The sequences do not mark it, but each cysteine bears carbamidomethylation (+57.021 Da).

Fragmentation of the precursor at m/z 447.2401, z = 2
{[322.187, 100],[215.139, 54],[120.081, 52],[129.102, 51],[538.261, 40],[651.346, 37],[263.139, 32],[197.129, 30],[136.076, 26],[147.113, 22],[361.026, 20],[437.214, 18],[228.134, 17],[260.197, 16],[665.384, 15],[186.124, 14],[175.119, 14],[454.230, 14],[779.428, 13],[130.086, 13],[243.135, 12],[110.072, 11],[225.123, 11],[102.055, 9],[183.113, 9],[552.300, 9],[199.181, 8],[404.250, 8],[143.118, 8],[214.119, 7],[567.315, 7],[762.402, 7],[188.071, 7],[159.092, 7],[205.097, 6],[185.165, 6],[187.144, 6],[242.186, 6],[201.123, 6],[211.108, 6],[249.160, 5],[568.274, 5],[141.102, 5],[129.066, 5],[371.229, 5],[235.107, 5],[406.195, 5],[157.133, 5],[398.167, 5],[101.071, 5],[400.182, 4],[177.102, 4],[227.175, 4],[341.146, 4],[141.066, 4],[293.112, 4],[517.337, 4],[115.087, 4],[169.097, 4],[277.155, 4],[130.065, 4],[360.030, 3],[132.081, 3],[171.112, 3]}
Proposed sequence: ELLTDFR
Confidence: confident
Mods: none | Elemental formula: C40H64N10O13 | Calculated monoisotopic mass: 892.4654 Da | Precursor error: +0.2 ppm | Taxon: Mus musculus | Order not shown by the fragments: E1-L2
Peak identities: 322.187 y2, 215.139 a2, 120.081 immonium F, 538.261 y4, 651.346 y5, 437.214 y3, 175.119 y1, 243.135 b2, 225.123 b2-H2O, 102.055 a1, 199.181 internal LL-CO, 227.175 internal LL

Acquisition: The analysed material came from Mus musculus. Sample details: strain: NOD; material: pancreatic islets. Digestion of the proteins employed trypsin. Recorded on timsTOF. Processing: isotope clusters collapsed and converted to charge 1; other peaks left as measured.